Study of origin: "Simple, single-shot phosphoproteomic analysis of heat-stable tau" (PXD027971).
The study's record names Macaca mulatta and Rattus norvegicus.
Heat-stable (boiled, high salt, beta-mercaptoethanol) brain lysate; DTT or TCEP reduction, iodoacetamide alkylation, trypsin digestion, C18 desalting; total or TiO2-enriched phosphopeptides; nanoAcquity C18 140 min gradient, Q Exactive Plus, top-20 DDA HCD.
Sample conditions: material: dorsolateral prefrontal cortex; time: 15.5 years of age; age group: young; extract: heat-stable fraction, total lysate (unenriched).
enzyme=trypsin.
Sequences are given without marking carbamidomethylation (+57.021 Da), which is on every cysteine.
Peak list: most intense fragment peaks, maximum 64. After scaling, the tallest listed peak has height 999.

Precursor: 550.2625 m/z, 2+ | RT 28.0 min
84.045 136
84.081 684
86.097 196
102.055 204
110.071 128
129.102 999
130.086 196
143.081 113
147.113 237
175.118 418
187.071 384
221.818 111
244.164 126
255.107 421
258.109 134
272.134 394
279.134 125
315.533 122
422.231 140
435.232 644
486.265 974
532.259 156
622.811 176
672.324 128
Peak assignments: -
Leading candidate: unidentified
Measured neutral mass: 1098.510 Da